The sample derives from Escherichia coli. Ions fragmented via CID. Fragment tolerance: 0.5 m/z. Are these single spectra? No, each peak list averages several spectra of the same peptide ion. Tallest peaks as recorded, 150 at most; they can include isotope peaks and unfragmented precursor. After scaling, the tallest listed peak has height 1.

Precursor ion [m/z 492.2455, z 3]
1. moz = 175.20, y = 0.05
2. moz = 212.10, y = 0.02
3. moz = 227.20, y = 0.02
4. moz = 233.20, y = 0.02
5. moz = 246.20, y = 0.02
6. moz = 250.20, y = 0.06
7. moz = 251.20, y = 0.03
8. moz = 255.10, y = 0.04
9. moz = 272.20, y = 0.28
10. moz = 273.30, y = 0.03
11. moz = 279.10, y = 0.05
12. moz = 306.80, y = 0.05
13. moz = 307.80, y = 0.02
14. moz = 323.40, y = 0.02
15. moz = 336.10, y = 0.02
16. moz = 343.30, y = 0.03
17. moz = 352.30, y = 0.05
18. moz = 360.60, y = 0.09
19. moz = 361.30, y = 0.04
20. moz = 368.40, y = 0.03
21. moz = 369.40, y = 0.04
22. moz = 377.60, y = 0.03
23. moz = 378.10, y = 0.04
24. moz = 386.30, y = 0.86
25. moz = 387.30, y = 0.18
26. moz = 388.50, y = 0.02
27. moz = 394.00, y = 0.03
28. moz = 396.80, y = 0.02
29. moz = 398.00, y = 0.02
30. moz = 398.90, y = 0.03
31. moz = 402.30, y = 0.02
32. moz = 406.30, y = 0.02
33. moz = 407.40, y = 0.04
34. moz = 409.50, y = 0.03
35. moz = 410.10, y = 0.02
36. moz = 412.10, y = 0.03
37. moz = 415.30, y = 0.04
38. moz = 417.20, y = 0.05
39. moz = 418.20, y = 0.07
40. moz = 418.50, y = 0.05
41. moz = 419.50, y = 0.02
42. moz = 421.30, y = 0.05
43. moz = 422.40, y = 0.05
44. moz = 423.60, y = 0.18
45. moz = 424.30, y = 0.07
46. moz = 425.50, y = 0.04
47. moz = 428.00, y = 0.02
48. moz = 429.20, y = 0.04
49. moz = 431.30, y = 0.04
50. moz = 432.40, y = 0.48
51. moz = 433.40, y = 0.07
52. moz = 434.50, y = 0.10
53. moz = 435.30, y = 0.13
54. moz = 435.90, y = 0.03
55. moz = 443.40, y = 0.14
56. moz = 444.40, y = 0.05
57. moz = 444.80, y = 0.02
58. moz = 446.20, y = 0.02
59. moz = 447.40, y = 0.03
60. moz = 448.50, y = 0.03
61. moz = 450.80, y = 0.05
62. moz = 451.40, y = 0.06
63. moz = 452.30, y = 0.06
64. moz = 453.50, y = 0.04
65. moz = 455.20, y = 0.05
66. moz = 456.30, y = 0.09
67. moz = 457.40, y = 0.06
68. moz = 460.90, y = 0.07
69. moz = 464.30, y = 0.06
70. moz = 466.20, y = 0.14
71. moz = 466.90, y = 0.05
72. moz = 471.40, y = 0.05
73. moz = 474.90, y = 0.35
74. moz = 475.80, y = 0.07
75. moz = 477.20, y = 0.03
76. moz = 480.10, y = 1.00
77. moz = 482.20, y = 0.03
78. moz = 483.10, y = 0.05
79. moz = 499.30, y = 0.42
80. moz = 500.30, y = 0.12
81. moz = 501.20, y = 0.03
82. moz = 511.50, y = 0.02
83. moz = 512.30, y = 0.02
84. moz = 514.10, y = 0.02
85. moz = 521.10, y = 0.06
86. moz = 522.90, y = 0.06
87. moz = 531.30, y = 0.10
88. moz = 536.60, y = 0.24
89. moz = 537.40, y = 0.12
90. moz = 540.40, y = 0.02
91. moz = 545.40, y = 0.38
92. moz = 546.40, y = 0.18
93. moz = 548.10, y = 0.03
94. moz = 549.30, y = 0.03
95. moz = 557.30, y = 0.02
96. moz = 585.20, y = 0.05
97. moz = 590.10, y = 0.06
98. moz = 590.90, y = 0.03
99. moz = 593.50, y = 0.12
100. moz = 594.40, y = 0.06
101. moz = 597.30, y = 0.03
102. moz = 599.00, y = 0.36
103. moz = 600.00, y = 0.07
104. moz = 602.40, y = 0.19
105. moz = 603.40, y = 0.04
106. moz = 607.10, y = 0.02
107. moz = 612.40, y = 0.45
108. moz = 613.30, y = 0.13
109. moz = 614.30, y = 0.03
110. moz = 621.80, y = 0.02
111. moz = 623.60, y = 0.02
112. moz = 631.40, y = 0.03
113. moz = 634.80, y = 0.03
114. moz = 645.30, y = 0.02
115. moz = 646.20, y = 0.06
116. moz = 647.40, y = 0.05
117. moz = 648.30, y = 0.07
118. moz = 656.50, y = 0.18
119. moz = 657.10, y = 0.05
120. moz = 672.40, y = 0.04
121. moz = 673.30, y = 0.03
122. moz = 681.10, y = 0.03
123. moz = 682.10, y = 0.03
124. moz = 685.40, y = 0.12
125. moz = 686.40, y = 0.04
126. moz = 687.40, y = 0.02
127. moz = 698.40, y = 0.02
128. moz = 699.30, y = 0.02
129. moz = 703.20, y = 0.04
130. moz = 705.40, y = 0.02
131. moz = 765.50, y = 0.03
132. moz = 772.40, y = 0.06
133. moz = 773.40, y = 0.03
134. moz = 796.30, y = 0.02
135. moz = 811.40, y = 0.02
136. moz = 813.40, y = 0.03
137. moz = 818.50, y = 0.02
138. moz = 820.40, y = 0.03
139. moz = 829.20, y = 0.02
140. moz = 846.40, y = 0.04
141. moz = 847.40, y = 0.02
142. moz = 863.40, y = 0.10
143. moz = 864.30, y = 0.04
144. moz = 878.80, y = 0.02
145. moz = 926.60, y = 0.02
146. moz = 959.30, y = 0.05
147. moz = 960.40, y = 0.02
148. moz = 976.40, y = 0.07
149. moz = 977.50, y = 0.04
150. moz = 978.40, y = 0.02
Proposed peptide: YDRPNGC[+57.0215]LLNPR
Est. probability: 99%
PTMs: carbamidomethylation on C7; Theoretical neutral mass: 1473.7147 Da; Intensity explained: 42%; Stretches of unproven order: P4-G6
Fragment matches: {"175.20": "y1", "272.20": "y2", "386.30": "y3", "499.30": "y4", "612.40": "y5", "772.40": "y6", "599.00": "y10^2", "656.50": "y11^2", "279.10": "b2", "435.30": "b3", "863.40": "b7", "432.40": "b7^2", "976.40": "b8", "545.40": "b9^2", "602.40": "b10^2", "685.40": "b6-18", "593.50": "b10-18^2", "387.30": "y3 13C", "500.30": "y4 13C", "613.30": "y5 13C", "686.40": "b6-18 13C", "773.40": "y6 13C", "864.30": "b7 13C", "977.50": "b8 13C"}